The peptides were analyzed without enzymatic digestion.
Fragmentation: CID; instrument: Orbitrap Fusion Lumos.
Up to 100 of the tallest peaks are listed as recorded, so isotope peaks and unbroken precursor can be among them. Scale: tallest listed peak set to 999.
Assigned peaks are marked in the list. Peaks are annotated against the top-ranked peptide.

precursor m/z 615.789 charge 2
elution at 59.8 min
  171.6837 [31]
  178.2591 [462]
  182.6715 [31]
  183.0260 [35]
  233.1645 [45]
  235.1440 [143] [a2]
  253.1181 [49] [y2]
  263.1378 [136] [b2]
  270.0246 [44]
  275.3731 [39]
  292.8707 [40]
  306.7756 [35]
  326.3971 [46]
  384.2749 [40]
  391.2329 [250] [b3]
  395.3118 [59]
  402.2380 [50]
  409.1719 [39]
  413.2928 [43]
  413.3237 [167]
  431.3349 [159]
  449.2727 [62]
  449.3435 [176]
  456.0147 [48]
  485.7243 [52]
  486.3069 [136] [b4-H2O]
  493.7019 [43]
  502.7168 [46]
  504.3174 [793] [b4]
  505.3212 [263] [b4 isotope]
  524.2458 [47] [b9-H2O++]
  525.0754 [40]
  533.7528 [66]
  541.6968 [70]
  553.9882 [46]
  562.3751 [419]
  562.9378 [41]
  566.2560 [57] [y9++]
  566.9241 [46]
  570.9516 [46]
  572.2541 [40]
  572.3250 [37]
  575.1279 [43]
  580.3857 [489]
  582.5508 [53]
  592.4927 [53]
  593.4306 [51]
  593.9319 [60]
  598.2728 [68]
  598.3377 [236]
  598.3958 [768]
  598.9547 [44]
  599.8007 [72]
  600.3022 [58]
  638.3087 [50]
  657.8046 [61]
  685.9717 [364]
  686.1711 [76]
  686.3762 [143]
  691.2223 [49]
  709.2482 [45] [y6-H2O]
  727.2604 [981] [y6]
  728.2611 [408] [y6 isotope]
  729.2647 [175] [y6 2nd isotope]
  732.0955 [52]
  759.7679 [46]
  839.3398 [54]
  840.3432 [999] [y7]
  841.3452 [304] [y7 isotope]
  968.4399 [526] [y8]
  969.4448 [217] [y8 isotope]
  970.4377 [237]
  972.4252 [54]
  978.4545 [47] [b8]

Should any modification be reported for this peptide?
Yes, this peptide has oxidation on M8.

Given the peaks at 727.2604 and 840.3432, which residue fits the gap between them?
That is a gap of 113.0828, so it matches leucine or isoleucine (L/I) (residue mass 113.0841).

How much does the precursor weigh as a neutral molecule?
Mass (neutral) 1229.563 Da, computed as (m/z − 1.00728) × 2.

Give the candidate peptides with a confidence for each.
VYKIPDDM[+15.9949]SF
Estimated confidence: 0.99
Could also be: none

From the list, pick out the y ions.
y2, y6, y7, y8 and y9.

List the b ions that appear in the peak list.
b2, b3, b4 and b8.